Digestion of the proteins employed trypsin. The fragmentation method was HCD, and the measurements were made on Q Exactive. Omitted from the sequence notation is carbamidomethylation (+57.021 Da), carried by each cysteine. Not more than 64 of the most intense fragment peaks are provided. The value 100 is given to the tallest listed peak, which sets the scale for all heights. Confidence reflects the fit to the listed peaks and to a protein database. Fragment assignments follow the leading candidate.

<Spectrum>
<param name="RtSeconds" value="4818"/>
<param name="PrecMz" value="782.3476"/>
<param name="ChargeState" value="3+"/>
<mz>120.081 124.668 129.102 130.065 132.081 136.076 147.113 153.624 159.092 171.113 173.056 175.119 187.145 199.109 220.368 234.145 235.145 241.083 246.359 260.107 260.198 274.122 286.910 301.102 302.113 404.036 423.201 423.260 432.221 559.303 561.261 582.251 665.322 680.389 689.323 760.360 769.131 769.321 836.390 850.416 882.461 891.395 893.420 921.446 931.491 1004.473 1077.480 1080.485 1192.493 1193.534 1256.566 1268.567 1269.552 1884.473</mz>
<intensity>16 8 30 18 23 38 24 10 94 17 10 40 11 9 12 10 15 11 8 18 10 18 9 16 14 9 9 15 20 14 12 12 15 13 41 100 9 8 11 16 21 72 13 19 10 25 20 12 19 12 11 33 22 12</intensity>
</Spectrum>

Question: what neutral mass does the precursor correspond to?
The calculation (m/z − 1.00728) × 3 returns 2344.021 Da.

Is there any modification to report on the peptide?
None to report.

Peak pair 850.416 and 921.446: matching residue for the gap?
gap=71.030; residue=alanine (A); residue mass=71.037

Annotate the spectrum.
y1 at 175.12, y3 at 432.22, y4 at 561.26, y5 at 689.32, y6 at 760.36, y7 at 891.40, y8 at 1077.48, y9 at 1192.49, b2 at 171.11, b6 at 665.32, b8 at 850.42, b9 at 921.45, b12 at 1268.57, b10-H2O at 1004.47, internal DW at 302.11, internal GEVH at 423.20, imm W at 159.09

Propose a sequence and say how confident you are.
1. IGEVHEGQATMDWMAQEQER (almost certain, 99%)

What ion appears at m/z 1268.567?
m/z 1268.567, ion b12, the first 12 residues (IGEVHEGQATMD), charge 1+.

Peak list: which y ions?
y1, y3, y4, y5, y6, y7, y8 and y9.

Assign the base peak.
At m/z 760.360: y6, corresponding to the last 6 residues (AQEQER), charge 1+.